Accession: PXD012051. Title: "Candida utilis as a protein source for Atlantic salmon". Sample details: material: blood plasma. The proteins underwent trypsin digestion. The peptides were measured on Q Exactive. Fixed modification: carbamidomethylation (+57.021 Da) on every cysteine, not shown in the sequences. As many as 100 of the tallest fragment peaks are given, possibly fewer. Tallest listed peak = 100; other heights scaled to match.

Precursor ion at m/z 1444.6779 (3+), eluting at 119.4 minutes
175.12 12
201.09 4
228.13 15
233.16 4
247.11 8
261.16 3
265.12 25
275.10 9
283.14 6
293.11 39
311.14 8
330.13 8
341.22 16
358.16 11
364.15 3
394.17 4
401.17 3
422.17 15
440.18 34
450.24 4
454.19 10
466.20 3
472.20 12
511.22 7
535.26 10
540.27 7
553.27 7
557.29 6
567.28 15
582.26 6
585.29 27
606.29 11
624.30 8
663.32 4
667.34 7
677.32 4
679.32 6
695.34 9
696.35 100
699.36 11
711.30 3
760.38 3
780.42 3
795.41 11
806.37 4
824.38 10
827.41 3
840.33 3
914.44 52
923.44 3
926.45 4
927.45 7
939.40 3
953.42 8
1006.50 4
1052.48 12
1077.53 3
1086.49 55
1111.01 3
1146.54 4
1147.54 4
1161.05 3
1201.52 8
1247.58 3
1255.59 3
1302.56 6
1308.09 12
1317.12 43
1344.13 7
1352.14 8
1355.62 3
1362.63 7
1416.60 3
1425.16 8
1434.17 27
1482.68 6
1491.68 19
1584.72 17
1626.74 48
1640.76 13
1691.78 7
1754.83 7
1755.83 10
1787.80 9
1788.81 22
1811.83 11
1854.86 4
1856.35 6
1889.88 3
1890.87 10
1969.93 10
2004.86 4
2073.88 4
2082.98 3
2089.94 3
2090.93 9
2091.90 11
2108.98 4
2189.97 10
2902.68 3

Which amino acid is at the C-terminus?
Arginine [R].

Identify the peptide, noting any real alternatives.
1) EYFIAAEEVLWDYAPSQVNHGTGKPLNTDGDSETFFQR (prob. 0.99)

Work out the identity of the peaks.
mz,ion
175.12,y1 +R
450.24,y3 +FQ
827.41,y6 +ETF
914.44,y7 +S
1086.49,y9 +GD
1201.52,y10 +D
1302.56,y11 +T
1416.60,y12 +N
1626.74,y14 +PL
1754.83,y15 +K
1969.93,y18 +GTG
1111.01,y20(2+) +NH
1352.14,y25(2+)
1640.76,y29(2+)
1854.86,y33(2+)
293.11,b2 +EY
440.18,b3 +F
553.27,b4 +I
624.30,b5 +A
695.34,b6 +A
824.38,b7 +E
953.42,b8 +E
1052.48,b9 +V
2089.94,y19-NH3
1425.16,y26-NH3(2+)
1482.68,y27-NH3(2+)
275.10,b2-H2O
422.17,b3-H2O
535.26,b4-H2O
606.29,b5-H2O
677.32,b6-H2O
806.37,b7-H2O
265.12,a2
667.34,a6
201.09,AE internal
228.13,QV internal
233.16,FI-CO internal
261.16,FI internal
283.14,YF-CO internal
311.14,YF internal
330.13,AEE internal
358.16,EEV internal
401.17,AAEE internal
663.32,PSQVNH internal
1755.83,y15 M+1

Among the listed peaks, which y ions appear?
y1, y3, y6, y7, y9, y10, y11, y12, y14, y15, y18, y20, y25, y29 and y33.

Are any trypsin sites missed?
No missed cleavages.